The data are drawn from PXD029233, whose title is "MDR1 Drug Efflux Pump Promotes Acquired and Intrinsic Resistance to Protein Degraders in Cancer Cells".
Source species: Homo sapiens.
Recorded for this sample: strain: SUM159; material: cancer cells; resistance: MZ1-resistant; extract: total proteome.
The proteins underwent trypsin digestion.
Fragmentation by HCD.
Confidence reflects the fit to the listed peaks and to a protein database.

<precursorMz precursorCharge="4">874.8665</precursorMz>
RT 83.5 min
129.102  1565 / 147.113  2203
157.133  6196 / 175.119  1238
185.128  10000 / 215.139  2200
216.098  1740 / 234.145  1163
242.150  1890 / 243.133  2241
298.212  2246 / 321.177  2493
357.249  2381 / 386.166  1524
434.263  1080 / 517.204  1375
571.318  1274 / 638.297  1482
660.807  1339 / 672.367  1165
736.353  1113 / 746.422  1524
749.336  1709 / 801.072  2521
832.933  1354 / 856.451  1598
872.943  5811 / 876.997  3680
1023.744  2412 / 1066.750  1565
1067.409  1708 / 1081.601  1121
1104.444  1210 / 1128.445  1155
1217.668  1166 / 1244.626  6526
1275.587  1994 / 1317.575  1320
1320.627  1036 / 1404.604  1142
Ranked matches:
1. IALESEGRPEEQM(+15.99)ESDN(+0.98)C(+57.02)SGGDDDWTHLSSK (tentative)
2. IALESEGRPEEQM(+15.99)ESDNC(+57.02)SGGDDDWTHLSSK with an M+1 precursor (doubtful)
3. IALESEGRPEEQ(+0.98)M(+15.99)ESDNC(+57.02)SGGDDDWTHLSSK (doubtful)
Fragment ions (first sequence):
147.113 y_1
234.145 y_2
321.177 y_3
434.263 y_4
571.318 y_5
672.367 y_6
1317.575 y_12
1404.604 y_13
1128.445 y_30+++
185.128 b_2
298.212 b_3
856.451 b_8
129.102 y_1-H2O
157.133 a_2